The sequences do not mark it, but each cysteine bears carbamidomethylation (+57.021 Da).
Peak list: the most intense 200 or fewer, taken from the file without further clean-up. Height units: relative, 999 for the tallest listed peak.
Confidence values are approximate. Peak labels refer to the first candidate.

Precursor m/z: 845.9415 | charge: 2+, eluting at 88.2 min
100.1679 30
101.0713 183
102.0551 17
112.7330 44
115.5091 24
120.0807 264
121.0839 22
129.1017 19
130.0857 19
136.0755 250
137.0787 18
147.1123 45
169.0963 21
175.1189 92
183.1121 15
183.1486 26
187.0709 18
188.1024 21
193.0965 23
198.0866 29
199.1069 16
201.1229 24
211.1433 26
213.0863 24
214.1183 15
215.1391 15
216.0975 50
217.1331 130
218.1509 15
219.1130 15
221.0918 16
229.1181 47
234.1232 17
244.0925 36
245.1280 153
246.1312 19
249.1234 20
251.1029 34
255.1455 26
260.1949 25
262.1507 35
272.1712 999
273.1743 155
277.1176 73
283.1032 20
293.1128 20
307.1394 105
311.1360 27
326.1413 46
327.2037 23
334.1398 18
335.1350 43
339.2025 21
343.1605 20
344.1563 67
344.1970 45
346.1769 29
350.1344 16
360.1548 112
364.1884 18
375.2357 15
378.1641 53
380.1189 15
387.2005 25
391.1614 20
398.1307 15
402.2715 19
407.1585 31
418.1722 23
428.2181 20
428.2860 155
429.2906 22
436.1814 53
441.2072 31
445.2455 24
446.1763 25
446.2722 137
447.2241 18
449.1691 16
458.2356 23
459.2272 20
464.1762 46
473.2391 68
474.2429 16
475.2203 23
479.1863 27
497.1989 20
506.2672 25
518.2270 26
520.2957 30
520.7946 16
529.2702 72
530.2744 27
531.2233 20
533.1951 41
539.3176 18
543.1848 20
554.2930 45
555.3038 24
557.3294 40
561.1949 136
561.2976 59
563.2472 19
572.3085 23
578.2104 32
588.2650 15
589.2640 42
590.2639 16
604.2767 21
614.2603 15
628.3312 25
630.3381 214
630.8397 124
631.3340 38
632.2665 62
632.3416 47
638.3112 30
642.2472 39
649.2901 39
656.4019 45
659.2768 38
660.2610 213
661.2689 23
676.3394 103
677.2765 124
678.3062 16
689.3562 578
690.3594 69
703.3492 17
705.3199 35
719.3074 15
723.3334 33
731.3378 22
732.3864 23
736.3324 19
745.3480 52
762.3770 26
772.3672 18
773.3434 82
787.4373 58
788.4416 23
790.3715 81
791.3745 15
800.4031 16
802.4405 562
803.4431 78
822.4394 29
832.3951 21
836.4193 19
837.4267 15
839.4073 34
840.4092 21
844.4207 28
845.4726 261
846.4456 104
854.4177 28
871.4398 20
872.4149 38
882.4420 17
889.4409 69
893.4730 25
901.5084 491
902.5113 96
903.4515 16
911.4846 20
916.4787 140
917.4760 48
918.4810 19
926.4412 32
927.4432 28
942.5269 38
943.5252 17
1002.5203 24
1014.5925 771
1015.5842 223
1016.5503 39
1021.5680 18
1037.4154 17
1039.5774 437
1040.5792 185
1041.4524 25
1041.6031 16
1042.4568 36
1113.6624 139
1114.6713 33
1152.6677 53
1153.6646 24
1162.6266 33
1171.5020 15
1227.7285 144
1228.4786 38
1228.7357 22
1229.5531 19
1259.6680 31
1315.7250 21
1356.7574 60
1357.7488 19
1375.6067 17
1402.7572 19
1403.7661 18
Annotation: 102.0551 immonium E, 136.0755 immonium Y, 137.0787 immonium Y isotope, 175.1189 y1, 183.1121 internal LS-H2O, 187.0709 internal AD, 193.0965 internal GY-CO, 201.1229 internal LS, 214.1183 internal NV, 216.0975 internal EN-CO, 221.0918 internal GY, 244.0925 internal EN, 262.1507 y2, 293.1128 internal YE, 307.1394 a4, 327.2037 internal NVL, 335.1350 b4, 343.1605 internal ENV, 350.1344 internal GYE, 375.2357 y3, 407.1585 internal YEN, 436.1814 a5, 446.2722 y4, 464.1762 b5, 557.3294 y11^2+, 561.1949 b6-NH3, 561.2976 y5, 632.3416 y6, 659.2768 b7-H2O, 660.2610 b7-NH3, 661.2689 b7-NH3 isotope, 689.3562 y7, 690.3594 y7 isotope, 762.3770 a8, 772.3672 b8-H2O, 773.3434 b8-NH3, 790.3715 b8, 791.3745 b8 isotope, 802.4405 y8, 803.4431 y8 isotope, 872.4149 b9-NH3, 889.4409 b9, 901.5084 y9, 902.5113 y9 isotope, 1002.5203 b10, 1014.5925 y10, 1113.6624 y11, 1114.6713 y11 isotope, 1356.7574 y13
First choice: GGGYENVLVIGADALSR
Confidence in the match: confident
Other candidates: none
Mods: none; Molecular formula: C73H119N21O25; Precursor error: -0.1 ppm; Cleavages seen: 13 of 16; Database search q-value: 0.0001; From protein: Uncharacterized protein (AXG93_685s1010, A0A176WGV0); Precursor neutral mass: 1689.868 Da

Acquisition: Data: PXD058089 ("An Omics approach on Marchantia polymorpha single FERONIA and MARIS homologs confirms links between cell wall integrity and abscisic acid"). The origin of the sample is Marchantia polymorpha. The study compares Marchantia polymorpha knock-down mutants of the FERONIA homolog (Mpfer-1) and the MARIS homolog (Mpmri-1) with wild-type Tak-1 and Tak-2 by transcriptomics and proteomics. It asks how these cell wall integrity components regulate defense and abscisic acid responses. Recorded for this sample: run type: fraction series; material: thallus with rhizoids; pooled conditions: Tak-1, Tak-2, Mpfer-1, Mpmri-1; extract: strong cation exchange fractionation; fraction: SCX fraction 6. enzyme=trypsin. Spectra were acquired by HCD fragmentation; the instrument was Q Exactive Plus.